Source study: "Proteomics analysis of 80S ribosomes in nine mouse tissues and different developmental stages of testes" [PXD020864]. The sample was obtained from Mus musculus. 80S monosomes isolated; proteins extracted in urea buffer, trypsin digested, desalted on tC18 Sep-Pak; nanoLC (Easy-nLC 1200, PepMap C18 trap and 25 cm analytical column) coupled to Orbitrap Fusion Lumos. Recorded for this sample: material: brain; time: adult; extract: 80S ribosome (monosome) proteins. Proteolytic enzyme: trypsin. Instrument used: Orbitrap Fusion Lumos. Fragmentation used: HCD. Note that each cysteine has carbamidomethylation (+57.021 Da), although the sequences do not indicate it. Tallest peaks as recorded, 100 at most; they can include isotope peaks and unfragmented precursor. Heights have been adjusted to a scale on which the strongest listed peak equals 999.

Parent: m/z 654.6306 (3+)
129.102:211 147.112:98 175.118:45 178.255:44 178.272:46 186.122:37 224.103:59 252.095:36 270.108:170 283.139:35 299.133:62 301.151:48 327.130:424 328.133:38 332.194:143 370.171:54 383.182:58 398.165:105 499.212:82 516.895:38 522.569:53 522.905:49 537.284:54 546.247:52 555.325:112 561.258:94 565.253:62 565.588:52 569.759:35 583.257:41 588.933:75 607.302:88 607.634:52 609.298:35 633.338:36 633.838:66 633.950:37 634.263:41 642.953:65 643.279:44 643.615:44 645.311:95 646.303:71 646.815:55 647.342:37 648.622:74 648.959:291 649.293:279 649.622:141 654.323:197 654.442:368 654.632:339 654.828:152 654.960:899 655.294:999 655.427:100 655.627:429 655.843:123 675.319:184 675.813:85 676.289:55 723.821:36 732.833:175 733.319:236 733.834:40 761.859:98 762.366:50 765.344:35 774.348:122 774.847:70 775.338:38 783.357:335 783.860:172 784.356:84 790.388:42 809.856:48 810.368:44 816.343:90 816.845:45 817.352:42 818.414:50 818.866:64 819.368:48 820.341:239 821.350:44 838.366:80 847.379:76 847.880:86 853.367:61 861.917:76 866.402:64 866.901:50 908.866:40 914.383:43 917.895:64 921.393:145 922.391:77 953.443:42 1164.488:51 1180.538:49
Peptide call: (pyro)-QSAGATNGKDKTSGDNDGQK (0.99)
Molecular formula: C76H124N26O35 | Calculated mass: 1960.8722 Da | Explained intensity: 37% | Precursor neutral mass: 1960.870 Da | Order not shown by the fragments: Q1-A3, K9-K11, N16-D17, G18-Q19
Explained peaks: 327.130 -> b4; 654.632 -> precursor+++; 648.959 -> precursor-NH3+++; 649.293 -> precursor-NH3+++ M+1; 820.341 -> y8; 733.319 -> y7; 129.102 -> y1-H2O; 675.319 -> y13++; 270.108 -> b3; 921.393 -> y9; 332.194 -> y3; 649.622 -> precursor-NH3+++ M+2; 774.348 -> y15-NH3++; 398.165 -> b5; 147.112 -> y1; 561.258 -> y5; 499.212 -> b6; 838.366 -> y17-NH3++; 922.391 -> y9 M+1; 648.622 -> precursor-H2O+++; 774.847 -> y15-NH3++ M+1; 299.133 -> a4; 646.815 -> y12++; 676.289 -> y6; 370.171 -> a5; 809.856 -> y16-NH3++; 301.151 -> internal GKD; 821.350 -> y8 M+1; 328.133 -> b4 M+1; 186.122 -> internal GK; 252.095 -> b3-H2O; 723.821 -> y14-NH3++